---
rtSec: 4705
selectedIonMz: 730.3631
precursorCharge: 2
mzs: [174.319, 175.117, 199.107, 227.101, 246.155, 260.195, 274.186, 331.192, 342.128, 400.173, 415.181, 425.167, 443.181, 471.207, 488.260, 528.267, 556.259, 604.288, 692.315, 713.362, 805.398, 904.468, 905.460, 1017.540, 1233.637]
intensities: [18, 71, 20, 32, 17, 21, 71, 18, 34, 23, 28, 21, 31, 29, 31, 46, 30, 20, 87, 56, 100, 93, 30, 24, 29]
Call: PEDTIVIGTAGC[Carbamidomethyl]AR - very strong, 99%
Theoretical neutral mass: 1458.7137 Da
Intensity explained: 68%
Cleavages seen: 8 of 13
Protein match: Ferredoxin oxidoreductase beta subunit (forB2, O67230)
Position in protein: 70-83
Observed mass: 1458.712 Da
Specificity: one end was not made by the enzyme
Matched peaks: y1 at 175.117 | a2 at 199.107 | b2 at 227.101 | y2 at 246.155 | b3 at 342.128 | a4 at 415.181 | b4-H2O at 425.167 | b4 at 443.181 | a5 at 528.267 | b5 at 556.259 | y7 at 692.315 | y8 at 805.398 | y9 at 904.468 | y10 at 1017.540 | y12 at 1233.637

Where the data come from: Organism: Aquifex aeolicus. Cells lysed, total soluble and membrane proteins solubilised in 5% SDS, trypsin digested on S-Trap micro columns; nano-LC C18 (EASY-spray) on Q Exactive Plus, top-10 data-dependent acquisition, Proteome Discoverer/Sequest search. The proteins were cleaved with trypsin. Fragmentation mode: HCD.